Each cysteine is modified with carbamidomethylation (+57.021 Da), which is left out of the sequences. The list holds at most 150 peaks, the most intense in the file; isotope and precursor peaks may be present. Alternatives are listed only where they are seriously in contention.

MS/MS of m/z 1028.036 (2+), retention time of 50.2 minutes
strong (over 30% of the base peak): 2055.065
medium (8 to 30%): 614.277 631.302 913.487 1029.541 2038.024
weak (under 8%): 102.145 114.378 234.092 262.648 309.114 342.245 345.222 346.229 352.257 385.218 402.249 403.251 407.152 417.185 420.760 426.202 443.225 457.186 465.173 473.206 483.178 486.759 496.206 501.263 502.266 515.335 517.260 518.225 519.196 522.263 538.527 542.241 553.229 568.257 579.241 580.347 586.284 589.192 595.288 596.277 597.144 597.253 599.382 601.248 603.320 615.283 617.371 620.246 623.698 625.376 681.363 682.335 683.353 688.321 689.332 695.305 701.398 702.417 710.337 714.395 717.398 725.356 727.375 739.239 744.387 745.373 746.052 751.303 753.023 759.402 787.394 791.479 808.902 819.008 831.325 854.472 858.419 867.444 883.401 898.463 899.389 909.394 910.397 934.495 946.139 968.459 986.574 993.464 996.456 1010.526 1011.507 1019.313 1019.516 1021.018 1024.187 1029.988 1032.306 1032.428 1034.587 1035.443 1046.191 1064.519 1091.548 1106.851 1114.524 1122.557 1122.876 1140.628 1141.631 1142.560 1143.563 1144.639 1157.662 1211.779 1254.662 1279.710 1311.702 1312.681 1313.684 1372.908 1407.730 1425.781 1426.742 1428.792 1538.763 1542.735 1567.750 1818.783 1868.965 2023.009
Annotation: 345.222 (y_3 +GIR), 402.249 (y_4 +G), 515.335 (y_5 +I), 701.398 (y_6 +W), 913.487 (y_8 +PD), 1140.628 (y_10 +IN), 1254.662 (y_11 +N), 1311.702 (y_12 +G), 518.225 (b_5), 631.302 (b_6 +I), 744.387 (b_7 +I), 1142.560 (b_11), 385.218 (y_4-17), 1407.730 (y_13-17), 614.277 (b_6-17), 727.375 (b_7-17), 1010.526 (b_10-18), 1011.507 (b_10-17), 1019.516 (precursor-17^2+), 2055.065 (precursor), 443.225 (internal TNNI), 346.229 (y_3 isotope), 403.251 (y_4 isotope), 615.283 (b_6-17 isotope), 1141.631 (y_10 isotope), 1143.563 (b_11 isotope)
Likeliest peptide: TSTNNIIGNINPDWIGGIR, probability 0.99
Modified residues: none
Formula: C89H143N27O29
Intensity explained: 63%
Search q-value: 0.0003
Protein: SusC-like TonB-dependent receptor (Fjoh_0403, A5FMY7)
Residues: 886-904
Protein's organism: Flavobacterium johnsoniae
Termini: one end was not made by the enzyme
Residues whose order the peaks leave open: T1-N5, I10-N11, P12-D13, G17-R19

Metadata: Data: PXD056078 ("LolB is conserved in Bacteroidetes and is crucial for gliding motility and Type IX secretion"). Sample organism: Flavobacterium johnsoniae. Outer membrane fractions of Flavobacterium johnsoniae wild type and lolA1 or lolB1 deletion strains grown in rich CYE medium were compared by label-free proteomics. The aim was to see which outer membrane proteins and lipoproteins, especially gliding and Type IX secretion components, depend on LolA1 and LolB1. Cleaved with trypsin. The measurements were made on timsTOF Pro.